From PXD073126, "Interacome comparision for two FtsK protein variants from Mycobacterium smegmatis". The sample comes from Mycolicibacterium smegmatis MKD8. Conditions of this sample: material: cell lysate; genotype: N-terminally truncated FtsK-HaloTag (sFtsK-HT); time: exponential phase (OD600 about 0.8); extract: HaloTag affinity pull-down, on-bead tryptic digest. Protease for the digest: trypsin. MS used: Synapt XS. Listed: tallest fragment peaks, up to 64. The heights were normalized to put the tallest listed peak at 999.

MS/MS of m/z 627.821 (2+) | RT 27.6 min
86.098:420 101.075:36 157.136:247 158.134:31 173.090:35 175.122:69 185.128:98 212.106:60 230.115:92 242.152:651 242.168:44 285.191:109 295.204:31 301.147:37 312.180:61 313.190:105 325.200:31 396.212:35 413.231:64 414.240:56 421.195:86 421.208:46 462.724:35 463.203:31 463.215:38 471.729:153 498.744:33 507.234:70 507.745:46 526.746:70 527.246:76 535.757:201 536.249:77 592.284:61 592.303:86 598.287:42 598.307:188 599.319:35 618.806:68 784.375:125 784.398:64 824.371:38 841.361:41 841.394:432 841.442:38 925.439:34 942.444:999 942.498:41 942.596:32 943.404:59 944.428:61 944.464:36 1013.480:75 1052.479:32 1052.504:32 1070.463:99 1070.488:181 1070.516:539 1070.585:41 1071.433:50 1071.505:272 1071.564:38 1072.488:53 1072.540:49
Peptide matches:
  ALGATGGEGQTHR (confidence 99%)
Elemental formula: C50H83N19O19
Calculated monoisotopic mass: 1253.6113 Da
Intensity explained: 70%
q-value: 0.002
From protein: Probable cytosol aminopeptidase (pepA, A0A2U9PTM9)
Residues: 71-83
Organism: Mycolicibacterium smegmatis
Order not fixed by the main ion series: G7-E8, G9-Q10
Fragment annotation: 86.098 = immonium L/I; 157.136 = a2+; 175.122 = y1+; 185.128 = b2+; 212.106 = QT-H2O internal; 230.115 = QT internal; 242.152 = b3+; 285.191 = a4+; 312.180 = y2+; 313.190 = b4+; 413.231 = y3+; 414.240 = b5+; 421.195 = y8++; 462.724 = y9-H2O++; 463.215 = y9-NH3++; 471.729 = y9++; 507.234 = y10++; 526.746 = y11-H2O++; 527.246 = y11-NH3++; 535.757 = y11++; 592.303 = y12++; 598.307 = y5+; 618.806 = parent-H2O++; 784.375 = y7+; 824.371 = y8-NH3+; 841.394 = y8+; 925.439 = b11-H2O+; 942.444 = y9+; 1013.480 = y10+; 1052.479 = y11-H2O+; 1070.488 = y11+